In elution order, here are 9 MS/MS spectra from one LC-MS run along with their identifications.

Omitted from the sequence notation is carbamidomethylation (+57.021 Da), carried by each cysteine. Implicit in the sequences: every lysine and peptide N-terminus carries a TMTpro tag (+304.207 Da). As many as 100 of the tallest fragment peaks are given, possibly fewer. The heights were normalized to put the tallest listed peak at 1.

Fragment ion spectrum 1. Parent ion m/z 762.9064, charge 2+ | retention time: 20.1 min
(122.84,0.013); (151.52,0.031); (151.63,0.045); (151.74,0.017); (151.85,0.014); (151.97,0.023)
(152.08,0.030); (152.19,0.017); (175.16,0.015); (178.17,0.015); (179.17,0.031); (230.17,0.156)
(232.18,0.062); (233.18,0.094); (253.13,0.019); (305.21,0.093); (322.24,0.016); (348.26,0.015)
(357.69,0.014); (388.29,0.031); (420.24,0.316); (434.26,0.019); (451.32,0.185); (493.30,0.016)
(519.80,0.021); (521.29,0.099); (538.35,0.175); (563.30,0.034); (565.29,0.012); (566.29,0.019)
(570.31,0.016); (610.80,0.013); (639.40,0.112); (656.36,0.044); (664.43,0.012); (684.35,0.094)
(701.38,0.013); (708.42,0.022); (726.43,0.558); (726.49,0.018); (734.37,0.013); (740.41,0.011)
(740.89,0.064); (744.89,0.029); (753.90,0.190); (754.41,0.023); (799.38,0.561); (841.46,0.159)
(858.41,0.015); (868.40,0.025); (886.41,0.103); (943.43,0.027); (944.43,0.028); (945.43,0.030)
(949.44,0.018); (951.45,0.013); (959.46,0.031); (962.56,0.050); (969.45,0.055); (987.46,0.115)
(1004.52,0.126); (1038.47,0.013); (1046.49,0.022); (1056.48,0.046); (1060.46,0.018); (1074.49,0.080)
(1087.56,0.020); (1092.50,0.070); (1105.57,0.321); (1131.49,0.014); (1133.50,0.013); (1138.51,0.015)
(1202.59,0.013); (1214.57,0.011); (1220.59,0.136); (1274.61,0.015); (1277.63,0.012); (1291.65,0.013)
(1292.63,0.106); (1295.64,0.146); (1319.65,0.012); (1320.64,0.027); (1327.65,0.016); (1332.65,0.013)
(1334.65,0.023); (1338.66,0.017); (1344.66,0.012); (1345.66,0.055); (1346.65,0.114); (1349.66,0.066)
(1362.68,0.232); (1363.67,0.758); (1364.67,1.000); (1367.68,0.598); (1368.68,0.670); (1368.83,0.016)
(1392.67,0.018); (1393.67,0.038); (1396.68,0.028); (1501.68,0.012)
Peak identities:
y1 +K 451.32
y2 +S 538.35
y3 +T 639.40
y4 +S 726.43
y5 +D 841.46
y6 +Y 1004.52
y7 +T 1105.57
b1 +D 420.24
b2 +T 521.29
b3 +Y 684.35
b4 +D 799.38
b5 +S 886.41
b6 +T 987.46
b7 +S 1074.49
y4-H2O 708.42
y7-H2O 1087.56
b5-H2O 868.40
b6-H2O 969.45
b7-H2O 1056.48
a2 493.30
a3 656.36
a5 858.41
a6 959.46
a7 1046.49
p-H2O++ 753.90
cleaved tag 305.21
Best candidate: DTYDSTSK
Assignment confidence: very high, 99%
Competing matches: none close

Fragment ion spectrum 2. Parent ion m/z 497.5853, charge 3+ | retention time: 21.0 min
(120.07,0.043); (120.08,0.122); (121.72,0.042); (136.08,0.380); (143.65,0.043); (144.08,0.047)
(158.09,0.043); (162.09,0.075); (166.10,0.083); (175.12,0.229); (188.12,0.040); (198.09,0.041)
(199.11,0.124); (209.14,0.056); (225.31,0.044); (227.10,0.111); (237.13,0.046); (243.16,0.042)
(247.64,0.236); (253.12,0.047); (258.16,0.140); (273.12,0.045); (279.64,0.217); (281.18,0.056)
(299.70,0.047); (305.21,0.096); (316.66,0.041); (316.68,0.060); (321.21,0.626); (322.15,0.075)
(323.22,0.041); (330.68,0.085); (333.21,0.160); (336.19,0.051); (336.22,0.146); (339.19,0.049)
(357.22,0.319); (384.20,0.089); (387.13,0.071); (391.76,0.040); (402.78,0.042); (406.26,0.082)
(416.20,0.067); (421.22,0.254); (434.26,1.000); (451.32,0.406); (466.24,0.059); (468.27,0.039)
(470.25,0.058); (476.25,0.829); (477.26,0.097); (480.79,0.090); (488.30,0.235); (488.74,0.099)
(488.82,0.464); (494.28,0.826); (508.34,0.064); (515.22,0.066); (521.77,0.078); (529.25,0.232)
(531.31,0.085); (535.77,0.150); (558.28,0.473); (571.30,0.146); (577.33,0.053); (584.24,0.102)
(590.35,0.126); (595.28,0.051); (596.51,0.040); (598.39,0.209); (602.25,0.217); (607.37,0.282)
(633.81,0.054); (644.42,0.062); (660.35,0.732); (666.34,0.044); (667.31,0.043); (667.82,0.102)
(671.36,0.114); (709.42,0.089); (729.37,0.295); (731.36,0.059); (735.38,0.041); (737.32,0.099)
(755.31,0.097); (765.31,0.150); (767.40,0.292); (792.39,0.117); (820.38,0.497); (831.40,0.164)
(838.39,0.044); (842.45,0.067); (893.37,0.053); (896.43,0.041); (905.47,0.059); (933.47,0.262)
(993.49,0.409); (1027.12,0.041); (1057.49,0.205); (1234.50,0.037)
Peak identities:
y1 +R 175.12
y2 +M[Oxidation] 322.15
y3 +V 421.22
y4 +H 558.28
y4++ 279.64
y5 +I 671.36
y5++ 336.19
y6 +C 831.40
y6++ 416.20
y8 +PE 1057.49
y8++ 529.25
b1 +E 434.26
b2 +P 531.31
b3 +E 660.35
b4 +C 820.38
b5 +I 933.47
b6++ +H 535.77
y1-NH3 158.09
y2-CH4SO 258.16
y3-CH4SO 357.22
y4-CH4SO 494.28
y4-CH4SO++ 247.64
y5-CH4SO 607.37
y6-CH4SO 767.40
y6-CH4SO++ 384.20
y7-CH4SO 896.43
y8-CH4SO 993.49
a1 406.26
a4 792.39
a5 905.47
p-CH4SO+++ 476.25
internal PEC 387.13
cleaved tag 305.21
Best candidate: EPECIHVM[Oxidation]R
Assignment confidence: very high, 99%
Competing matches: none close

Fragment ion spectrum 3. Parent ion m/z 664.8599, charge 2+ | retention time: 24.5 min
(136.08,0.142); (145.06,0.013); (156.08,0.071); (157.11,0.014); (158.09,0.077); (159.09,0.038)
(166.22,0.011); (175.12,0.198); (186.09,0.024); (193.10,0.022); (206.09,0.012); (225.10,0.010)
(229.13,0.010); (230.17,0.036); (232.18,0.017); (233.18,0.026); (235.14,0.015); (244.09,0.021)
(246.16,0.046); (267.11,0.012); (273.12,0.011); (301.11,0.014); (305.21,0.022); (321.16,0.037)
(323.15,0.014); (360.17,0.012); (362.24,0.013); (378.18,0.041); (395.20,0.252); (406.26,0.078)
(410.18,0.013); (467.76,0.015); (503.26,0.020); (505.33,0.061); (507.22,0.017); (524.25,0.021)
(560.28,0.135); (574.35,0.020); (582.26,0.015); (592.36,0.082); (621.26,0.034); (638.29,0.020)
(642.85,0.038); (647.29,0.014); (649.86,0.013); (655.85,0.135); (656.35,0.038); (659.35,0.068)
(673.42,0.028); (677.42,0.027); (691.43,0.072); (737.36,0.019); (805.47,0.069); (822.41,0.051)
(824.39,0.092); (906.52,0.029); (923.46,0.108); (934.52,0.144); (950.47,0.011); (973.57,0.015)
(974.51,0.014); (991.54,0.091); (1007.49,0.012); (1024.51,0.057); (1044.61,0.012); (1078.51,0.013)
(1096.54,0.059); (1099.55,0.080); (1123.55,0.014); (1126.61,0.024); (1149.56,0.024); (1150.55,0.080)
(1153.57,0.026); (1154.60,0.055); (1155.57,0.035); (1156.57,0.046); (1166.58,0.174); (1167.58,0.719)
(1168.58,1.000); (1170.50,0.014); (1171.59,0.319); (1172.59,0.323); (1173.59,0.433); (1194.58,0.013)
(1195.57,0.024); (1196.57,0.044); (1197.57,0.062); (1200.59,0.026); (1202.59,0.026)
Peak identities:
y1 +R 175.12
y3 +GY 395.20
y4 +E 524.25
y5 +N 638.29
y6 +V 737.36
y7 +S 824.39
y8 +V 923.46
b1 +T 406.26
b2 +V 505.33
b3 +S 592.36
b4 +V 691.43
b5 +N 805.47
b6 +E 934.52
b7 +G 991.54
b8 +Y 1154.60
y1-H2O 157.11
y1-NH3 158.09
y2-NH3 321.16
y3-NH3 378.18
y4-NH3 507.22
y5-NH3 621.26
b3-H2O 574.35
b4-H2O 673.42
b7-NH3 974.51
a6 906.52
a8 1126.61
p-H2O++ 655.85
p-NH3++ 656.35
internal NEG 301.11
immonium Y 136.08
cleaved tag 305.21
Best candidate: TVSVNEGYR
Assignment confidence: very high, 99%
Competing matches: none close

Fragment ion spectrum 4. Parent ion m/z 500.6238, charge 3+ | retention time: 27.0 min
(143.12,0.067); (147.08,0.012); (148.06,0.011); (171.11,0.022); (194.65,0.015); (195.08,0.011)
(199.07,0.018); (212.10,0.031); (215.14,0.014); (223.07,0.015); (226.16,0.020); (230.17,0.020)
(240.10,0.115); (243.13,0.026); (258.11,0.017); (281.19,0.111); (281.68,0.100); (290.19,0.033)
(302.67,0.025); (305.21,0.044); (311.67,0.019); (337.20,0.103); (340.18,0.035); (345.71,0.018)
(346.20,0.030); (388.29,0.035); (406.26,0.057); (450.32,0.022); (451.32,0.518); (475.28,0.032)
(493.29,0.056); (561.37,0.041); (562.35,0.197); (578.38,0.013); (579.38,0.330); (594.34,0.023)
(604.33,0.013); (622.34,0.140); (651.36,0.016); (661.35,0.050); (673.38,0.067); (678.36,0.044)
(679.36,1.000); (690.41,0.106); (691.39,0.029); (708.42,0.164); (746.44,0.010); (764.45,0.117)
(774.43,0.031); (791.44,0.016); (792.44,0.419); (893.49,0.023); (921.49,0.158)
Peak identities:
y1 +K 451.32
y1++ 226.16
y2 +Q 579.38
y2++ 290.19
y3 +E 708.42
b1 +T 406.26
b2 +S 493.29
b3 +E 622.34
b4 +G 679.36
b5 +L 792.44
b6 +E 921.49
y2-H2O 561.37
y2-NH3 562.35
y2-NH3++ 281.68
y3-H2O 690.41
y3-NH3 691.39
y3-H2O++ 345.71
y3-NH3++ 346.20
b2-H2O 475.28
b3-H2O 604.33
b4-H2O 661.35
b5-H2O 774.43
a3 594.34
a4 651.36
a5 764.45
a6 893.49
internal GL-CO 143.12
internal GL 171.11
internal LE-CO 215.14
internal EQ-H2O 240.10
internal LE 243.13
internal EQ 258.11
cleaved tag 305.21
Best candidate: TSEGLEQK
Assignment confidence: very high, 99%
Competing matches: none close

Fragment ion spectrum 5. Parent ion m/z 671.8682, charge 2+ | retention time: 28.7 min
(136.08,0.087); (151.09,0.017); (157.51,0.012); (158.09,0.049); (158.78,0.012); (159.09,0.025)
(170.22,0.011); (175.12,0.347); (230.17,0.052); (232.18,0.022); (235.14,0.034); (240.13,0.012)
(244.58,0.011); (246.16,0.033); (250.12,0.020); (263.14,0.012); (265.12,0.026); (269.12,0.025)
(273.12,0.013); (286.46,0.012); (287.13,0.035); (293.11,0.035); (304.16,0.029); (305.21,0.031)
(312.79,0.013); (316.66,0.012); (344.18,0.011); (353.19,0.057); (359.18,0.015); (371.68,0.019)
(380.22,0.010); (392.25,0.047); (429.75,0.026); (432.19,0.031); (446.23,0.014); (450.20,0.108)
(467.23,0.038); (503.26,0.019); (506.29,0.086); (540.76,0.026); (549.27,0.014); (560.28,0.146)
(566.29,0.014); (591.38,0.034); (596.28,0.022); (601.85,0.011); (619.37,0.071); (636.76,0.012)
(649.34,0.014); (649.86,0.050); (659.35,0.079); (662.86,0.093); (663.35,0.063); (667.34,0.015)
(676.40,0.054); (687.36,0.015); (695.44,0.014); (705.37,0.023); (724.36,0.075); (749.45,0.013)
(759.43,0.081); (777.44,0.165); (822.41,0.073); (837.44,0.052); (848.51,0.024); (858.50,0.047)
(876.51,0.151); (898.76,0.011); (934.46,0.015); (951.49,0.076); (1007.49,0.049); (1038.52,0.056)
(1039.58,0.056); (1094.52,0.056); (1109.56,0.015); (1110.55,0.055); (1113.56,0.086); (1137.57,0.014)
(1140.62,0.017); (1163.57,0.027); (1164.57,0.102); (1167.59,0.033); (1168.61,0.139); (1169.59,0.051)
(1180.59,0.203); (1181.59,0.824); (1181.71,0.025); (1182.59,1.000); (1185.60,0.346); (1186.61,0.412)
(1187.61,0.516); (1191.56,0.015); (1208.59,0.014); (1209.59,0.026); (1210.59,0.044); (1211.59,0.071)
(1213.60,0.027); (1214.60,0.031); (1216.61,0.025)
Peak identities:
y1 +R 175.12
y2 +E 304.16
y3 +Y 467.23
y4 +V 566.29
y5 +T 667.34
y6 +G 724.36
y7 +I 837.44
y8 +N 951.49
b1 +S 392.25
b2 +N 506.29
b3 +I 619.37
b4 +G 676.40
b5 +T 777.44
b6 +V 876.51
b7 +Y 1039.58
b8 +E 1168.61
y1-NH3 158.09
y2-NH3 287.13
y3-NH3 450.20
y4-NH3 549.27
y5-H2O 649.34
y8-NH3 934.46
b5-H2O 759.43
b6-H2O 858.50
a3 591.38
a5 749.45
a6 848.51
a8 1140.62
p-H2O++ 662.86
p-NH3++ 663.35
immonium Y 136.08
cleaved tag 305.21
Best candidate: SNIGTVYER
Assignment confidence: very high, 99%
Competing matches: none close

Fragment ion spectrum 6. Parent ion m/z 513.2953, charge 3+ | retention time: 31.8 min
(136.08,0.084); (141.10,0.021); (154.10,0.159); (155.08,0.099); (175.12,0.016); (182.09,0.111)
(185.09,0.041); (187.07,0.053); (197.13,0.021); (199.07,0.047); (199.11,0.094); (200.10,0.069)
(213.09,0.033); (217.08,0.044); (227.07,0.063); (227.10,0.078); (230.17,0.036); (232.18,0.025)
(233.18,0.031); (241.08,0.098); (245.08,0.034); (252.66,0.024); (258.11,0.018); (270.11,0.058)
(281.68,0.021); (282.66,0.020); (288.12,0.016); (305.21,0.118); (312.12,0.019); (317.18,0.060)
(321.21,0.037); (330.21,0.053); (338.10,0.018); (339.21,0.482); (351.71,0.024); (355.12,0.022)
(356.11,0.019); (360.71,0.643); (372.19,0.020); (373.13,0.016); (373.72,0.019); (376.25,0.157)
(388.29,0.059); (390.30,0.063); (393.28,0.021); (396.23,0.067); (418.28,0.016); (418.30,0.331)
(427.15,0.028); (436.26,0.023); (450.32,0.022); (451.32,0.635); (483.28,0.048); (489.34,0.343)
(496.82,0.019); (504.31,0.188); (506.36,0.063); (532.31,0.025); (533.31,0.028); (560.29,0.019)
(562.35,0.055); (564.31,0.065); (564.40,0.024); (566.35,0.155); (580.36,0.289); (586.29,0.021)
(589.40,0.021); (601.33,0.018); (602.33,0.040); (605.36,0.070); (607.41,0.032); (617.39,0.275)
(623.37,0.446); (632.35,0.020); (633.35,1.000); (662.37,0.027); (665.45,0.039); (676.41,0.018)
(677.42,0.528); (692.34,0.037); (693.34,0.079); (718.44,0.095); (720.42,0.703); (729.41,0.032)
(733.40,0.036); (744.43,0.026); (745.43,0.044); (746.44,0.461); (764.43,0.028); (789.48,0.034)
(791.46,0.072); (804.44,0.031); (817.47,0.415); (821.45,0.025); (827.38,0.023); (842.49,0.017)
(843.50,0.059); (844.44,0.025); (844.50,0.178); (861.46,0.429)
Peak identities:
y1 +K 451.32
y2 +E 580.36
y3 +P 677.42
y3++ 339.21
b1 +I 418.30
b2 +A 489.34
b3 +Q 617.39
b4 +E 746.44
b5 +D 861.46
y2-H2O 562.35
y2-H2O++ 281.68
y3-H2O++ 330.21
b4-NH3 729.41
b5-NH3 844.44
a1 390.30
a3 589.40
a4 718.44
internal QED-H2O 355.12
internal QED 373.13
cleaved tag 305.21
Best candidate: IAQEDPEK
Assignment confidence: very high, 99%
Competing matches: none close

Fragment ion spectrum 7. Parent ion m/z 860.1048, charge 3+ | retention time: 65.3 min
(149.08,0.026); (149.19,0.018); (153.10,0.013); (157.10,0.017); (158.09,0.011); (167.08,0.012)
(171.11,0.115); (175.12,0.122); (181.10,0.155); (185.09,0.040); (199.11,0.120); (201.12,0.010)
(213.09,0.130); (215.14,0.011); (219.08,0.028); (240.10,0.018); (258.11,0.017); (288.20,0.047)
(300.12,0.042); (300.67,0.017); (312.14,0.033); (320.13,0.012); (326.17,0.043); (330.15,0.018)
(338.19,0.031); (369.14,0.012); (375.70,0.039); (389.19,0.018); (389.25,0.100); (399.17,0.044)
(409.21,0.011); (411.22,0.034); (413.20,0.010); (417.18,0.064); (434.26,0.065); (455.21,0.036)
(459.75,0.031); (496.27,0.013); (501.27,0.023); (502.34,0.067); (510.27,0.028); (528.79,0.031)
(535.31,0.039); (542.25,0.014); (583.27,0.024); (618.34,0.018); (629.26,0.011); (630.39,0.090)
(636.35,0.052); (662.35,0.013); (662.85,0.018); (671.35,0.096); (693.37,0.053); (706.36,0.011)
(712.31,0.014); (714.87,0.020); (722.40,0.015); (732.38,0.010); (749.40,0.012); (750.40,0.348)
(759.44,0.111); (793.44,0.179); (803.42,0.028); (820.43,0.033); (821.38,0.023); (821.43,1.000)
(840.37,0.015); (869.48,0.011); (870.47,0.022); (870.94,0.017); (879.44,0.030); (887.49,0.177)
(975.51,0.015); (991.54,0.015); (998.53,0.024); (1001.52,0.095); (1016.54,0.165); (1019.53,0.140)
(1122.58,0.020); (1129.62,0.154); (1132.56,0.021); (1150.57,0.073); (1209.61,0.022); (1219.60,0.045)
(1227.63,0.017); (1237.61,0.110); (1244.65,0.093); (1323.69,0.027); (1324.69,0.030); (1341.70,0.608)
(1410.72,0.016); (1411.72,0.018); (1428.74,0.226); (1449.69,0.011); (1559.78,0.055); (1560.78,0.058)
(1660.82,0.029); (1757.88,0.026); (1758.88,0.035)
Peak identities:
y1 +R 175.12
y2 +I 288.20
y3 +T 389.25
y4 +L 502.34
y5 +Q 630.39
y6 +E 759.44
y7 +Q 887.49
y8 +E 1016.54
y9 +L 1129.62
y10 +D 1244.65
y11 +P 1341.70
y11++ 671.35
y12 +S 1428.74
y12++ 714.87
y13 +M 1559.78
y14 +T 1660.82
y15 +P 1757.88
y15++ 879.44
b1 +E 434.26
b2 +T 535.31
b3 +T 636.35
b4 +G 693.37
b5 +G 750.40
b6 +A 821.43
b8 +PT 1019.53
b9 +M 1150.57
b10 +S 1237.61
b12 +PD 1449.69
y1-NH3 158.09
y7-H2O 869.48
y7-NH3 870.47
y8-H2O 998.53
y10-NH3 1227.63
y11-H2O 1323.69
y11-H2O++ 662.35
y11-NH3++ 662.85
y12-H2O 1410.72
y15-NH3++ 870.94
b3-H2O 618.34
b5-H2O 732.38
b6-H2O 803.42
b8-H2O 1001.52
b9-H2O 1132.56
b10-H2O 1219.60
a5 722.40
a6 793.44
a8 991.54
a9 1122.58
a10 1209.61
internal SP-CO 157.10
internal SP-H2O 167.08
internal PT-CO 171.11
internal PT-H2O 181.10
internal SP 185.09
internal PT 199.11
internal PD 213.09
internal LT 215.14
internal MS 219.08
internal EQ-H2O 240.10
internal EQ 258.11
internal SPD 300.12
internal PTM-H2O 312.14
internal TMS 320.13
internal PDL 326.17
internal PTM 330.15
internal SPDL 413.20
internal PTMS 417.18
internal PDLE 455.21
internal PDLEQ 583.27
internal PTMSPD 629.26
internal PDLEQE 712.31
y11-H2O 13C 1324.69
y12-H2O 13C 1411.72
y13 13C 1560.78
y15 13C 1758.88
Best candidate: ETTGGAPTMSPDLEQEQLTIR
Assignment confidence: very high, 99%
Competing matches: none close

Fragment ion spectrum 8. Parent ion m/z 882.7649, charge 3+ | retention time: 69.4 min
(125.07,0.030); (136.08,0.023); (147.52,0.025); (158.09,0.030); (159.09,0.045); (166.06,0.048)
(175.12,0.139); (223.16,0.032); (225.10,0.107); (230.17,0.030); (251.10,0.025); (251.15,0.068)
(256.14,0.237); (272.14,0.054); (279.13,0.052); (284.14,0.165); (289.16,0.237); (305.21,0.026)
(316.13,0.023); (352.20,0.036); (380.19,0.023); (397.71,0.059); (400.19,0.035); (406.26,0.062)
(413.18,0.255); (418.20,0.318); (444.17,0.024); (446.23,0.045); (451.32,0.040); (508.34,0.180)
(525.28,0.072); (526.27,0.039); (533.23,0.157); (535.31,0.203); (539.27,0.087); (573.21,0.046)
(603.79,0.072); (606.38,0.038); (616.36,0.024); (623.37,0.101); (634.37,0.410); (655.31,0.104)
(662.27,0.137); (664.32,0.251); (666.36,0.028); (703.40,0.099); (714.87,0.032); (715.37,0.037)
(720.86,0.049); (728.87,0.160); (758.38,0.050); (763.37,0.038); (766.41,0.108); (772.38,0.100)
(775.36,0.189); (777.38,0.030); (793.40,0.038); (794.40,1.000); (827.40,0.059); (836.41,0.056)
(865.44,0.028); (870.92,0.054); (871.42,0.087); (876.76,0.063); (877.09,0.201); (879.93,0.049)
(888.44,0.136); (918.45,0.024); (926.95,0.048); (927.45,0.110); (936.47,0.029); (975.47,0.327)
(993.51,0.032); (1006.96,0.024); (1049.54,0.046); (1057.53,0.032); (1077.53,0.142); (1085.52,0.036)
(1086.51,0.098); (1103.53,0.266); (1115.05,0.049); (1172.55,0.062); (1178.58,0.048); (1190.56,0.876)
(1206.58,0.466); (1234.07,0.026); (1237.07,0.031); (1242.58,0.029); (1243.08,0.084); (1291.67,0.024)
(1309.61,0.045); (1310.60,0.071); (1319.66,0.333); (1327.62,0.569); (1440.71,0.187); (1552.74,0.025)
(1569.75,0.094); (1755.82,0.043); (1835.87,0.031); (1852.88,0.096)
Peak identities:
y1 +R 175.12
y2 +N 289.16
y3 +E 418.20
y4 +D 533.23
y5 +E 662.27
y6 +L 775.36
y7 +L 888.44
y8 +S 975.47
y9 +Q 1103.53
y10 +S 1190.56
y11 +H 1327.62
y11++ 664.32
y12 +I 1440.71
y12++ 720.86
y13 +E 1569.75
y14 +W 1755.82
y15 +P 1852.88
y15++ 926.95
y16++ +C 1006.96
b1 +T 406.26
b2 +E 535.31
b3 +V 634.37
b4 +C 794.40
b6 +PW 1077.53
b7 +E 1206.58
b8 +I 1319.66
b9++ +H 728.87
b10++ +S 772.38
b11++ +Q 836.41
b12++ +S 879.93
b13++ +L 936.47
b15++ +LE 1057.53
b16++ +D 1115.05
y1-NH3 158.09
y2-NH3 272.14
y3-H2O 400.19
y7-NH3 871.42
y9-H2O 1085.52
y9-NH3 1086.51
y10-H2O 1172.55
y11-H2O 1309.61
y11-NH3 1310.60
y11-H2O++ 655.31
b3-H2O 616.36
b10-H2O++ 763.37
b11-H2O++ 827.40
b12-H2O++ 870.92
a3 606.38
a4 766.41
a6 1049.54
a7 1178.58
a8 1291.67
p-H2O+++ 876.76
p-NH3+++ 877.09
internal IH-CO 223.16
internal HS 225.10
internal IH 251.15
internal PW-CO 256.14
internal PW 284.14
internal WE 316.13
internal EIH 380.19
internal PWE 413.18
internal CPW 444.17
internal PWEI 526.27
internal CPWE 573.21
immonium W 159.09
cleaved tag 305.21
Best candidate: TEVCPWEIHSQSLLEDENR
Assignment confidence: very high, 99%
Competing matches: none close

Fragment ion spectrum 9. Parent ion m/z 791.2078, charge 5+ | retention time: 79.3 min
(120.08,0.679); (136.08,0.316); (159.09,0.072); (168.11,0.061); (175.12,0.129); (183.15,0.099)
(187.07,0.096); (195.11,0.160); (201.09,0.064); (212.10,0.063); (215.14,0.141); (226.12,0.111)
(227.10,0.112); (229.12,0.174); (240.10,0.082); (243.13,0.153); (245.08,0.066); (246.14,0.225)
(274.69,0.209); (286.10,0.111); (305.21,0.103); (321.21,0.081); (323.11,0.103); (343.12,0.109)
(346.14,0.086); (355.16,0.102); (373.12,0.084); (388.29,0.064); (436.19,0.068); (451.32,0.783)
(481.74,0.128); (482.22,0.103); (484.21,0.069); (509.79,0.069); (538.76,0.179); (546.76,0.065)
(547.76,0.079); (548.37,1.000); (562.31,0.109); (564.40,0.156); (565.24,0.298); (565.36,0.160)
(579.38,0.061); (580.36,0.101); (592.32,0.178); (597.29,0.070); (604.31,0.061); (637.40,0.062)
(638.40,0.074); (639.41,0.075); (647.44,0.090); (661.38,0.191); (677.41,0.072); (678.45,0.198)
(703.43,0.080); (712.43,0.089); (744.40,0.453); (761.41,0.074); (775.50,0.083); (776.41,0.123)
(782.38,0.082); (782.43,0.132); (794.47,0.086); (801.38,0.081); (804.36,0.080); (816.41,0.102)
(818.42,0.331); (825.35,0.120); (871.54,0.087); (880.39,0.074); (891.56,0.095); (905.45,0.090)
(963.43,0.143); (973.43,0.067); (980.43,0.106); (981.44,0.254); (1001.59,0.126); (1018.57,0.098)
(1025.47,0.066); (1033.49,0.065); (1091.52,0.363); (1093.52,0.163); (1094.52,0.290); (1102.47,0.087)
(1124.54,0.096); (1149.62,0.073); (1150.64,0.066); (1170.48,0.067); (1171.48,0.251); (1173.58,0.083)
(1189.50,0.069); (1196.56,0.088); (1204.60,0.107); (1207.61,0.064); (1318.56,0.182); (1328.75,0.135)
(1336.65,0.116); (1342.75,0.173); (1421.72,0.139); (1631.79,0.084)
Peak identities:
y1 +K 451.32
y2 +P 548.37
y2++ 274.69
y3 +V 647.44
y4 +M[Oxidation] 794.47
b3 +GEA 562.31
b4 +V 661.38
b5 +D 776.41
b6 +E 905.45
b8 +GE 1091.52
b9 +I 1204.60
b13 1631.79
internal PEQ 355.16
internal PEQE 484.21
internal PEQEI 597.29
cleaved tag 305.21
Best candidate: GEAVDEGEIAENLPEQEILIQSVCETM[Oxidation]VPK
Assignment confidence: high, 90%
Competing matches: none close

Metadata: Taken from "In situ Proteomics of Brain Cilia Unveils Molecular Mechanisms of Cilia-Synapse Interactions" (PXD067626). Sample organism: Mus musculus. Proximity biotinylation with an Arl13b-TurboID knock-in mouse was used to map the proteome of primary cilia in brain and compare it with kidney cilia. Streptavidin-enriched biotinylated proteins from TurboID and control tissues were quantified by multiplexed TMTpro proteomics after high-pH fractionation. Streptavidin bead enrichment of biotinylated proteins, on-bead trypsin digestion, TMTpro labelling, pooling, high-pH reversed-phase fractionation (6 or 12 fractions); nanoLC on Accucore C18 with FAIMS on Orbitrap Exploris 480 or Ascend, HCD MS2. Sample conditions: extract: streptavidin-enriched biotinylated proteins; fraction: fraction 3. The sample was digested using trypsin. Method used for fragmentation: HCD.